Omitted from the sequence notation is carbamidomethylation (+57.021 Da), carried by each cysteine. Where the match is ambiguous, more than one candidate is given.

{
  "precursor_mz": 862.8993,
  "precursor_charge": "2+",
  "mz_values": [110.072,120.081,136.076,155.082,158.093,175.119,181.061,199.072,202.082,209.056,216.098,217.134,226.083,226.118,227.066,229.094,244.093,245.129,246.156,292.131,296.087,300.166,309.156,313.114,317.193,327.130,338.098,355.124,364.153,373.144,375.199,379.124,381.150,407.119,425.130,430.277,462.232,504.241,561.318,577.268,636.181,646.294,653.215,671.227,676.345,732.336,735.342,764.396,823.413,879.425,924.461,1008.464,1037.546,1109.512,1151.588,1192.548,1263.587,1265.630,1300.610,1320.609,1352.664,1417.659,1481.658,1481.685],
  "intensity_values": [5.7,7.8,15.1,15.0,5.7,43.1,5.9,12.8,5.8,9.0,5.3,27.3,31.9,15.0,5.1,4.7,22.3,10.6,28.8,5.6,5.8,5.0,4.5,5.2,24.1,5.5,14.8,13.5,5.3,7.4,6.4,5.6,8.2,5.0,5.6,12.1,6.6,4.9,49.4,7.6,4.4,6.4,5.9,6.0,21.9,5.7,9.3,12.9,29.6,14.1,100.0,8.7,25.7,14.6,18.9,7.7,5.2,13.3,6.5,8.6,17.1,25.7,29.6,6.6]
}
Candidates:
* ENESNNITFDMLAAR [99%]
Modifications: none
Elemental formula: C71H113N21O27S
Mass error: +0.3 ppm
Bonds covered: 13 of 14
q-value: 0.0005
Protein's organism: Spodoptera frugiperda
Observed mass: 1723.784 Da
Assignments: 120.081 is imm. F, 158.093 is y1-NH3, 175.119 is y1, 202.082 is int. SN, 216.098 is a2, 226.083 is b2-H2O, 227.066 is b2-NH3, 229.094 is int. NN, 244.093 is b2, 246.156 is y2, 300.166 is y3-NH3, 317.193 is y3, 355.124 is b3-H2O, 364.153 is int. TFD, 430.277 is y4, 561.318 is y5, 671.227 is b6-NH3, 676.345 is y6, 823.413 is y7, 924.461 is y8, 1037.546 is y9, 1151.588 is y10, 1265.630 is y11, 1352.664 is y12

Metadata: Organisms in this study: Spodoptera frugiperda and Trichoplusia ni. Recorded for this sample: strain: Sf21; material: cells; extract: tryptic peptides, high pH reversed-phase prefractionated; method: MaxQuant Andromeda peak list, HCD FTMS. Proteins were cut into peptides with trypsin. Charge deconvolution was applied to those fragments whose charge was readable.